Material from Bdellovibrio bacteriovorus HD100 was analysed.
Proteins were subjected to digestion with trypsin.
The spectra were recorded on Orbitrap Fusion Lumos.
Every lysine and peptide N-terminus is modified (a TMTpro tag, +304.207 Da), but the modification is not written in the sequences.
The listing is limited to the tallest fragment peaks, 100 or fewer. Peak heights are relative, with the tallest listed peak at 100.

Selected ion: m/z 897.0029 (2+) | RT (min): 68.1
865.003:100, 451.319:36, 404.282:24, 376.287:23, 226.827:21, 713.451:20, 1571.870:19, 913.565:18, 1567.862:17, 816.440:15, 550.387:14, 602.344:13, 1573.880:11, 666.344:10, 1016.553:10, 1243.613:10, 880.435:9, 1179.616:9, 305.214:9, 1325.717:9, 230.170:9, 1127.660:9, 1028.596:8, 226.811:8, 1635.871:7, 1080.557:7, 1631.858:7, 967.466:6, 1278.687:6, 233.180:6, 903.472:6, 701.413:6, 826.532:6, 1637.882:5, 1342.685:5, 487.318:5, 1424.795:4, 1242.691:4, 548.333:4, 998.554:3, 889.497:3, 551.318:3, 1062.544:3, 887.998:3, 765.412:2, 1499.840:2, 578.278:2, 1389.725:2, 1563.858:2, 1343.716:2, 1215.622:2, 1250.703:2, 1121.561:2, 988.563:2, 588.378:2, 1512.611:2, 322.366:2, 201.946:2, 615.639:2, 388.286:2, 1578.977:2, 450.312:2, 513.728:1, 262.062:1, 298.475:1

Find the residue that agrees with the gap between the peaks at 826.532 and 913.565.
The gap amounts to 87.033; the matching residue is serine (S) at residue mass 87.032.

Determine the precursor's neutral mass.
Using (m/z − 1.00728) × 2, the mass is 1791.991 Da.

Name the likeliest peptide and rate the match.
{"VM(ox)DVDSLYVK": 0.99}

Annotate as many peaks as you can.
305.214 whole tag, 376.287 a1, 404.282 b1, 451.319 y1, 487.318 b2-CH4SO, 550.387 y2, 551.318 b2, 602.344 b3-CH4SO, 666.344 b3, 701.413 b4-CH4SO, 713.451 y3, 765.412 b4, 816.440 b5-CH4SO, 826.532 y4, 865.003 precursor-CH4SO++, 880.435 b5, 887.998 precursor-H2O++, 903.472 b6-CH4SO, 913.565 y5, 967.466 b6, 1016.553 b7-CH4SO, 1028.596 y6, 1062.544 b7-H2O, 1080.557 b7, 1127.660 y7, 1179.616 b8-CH4SO, 1215.622 a8, 1242.691 y8, 1243.613 b8, 1278.687 b9-CH4SO, 1325.717 y9-CH4SO, 1342.685 b9, 1389.725 y9

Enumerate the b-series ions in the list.
b1, b2, b3, b4, b5, b6, b7, b8 and b9.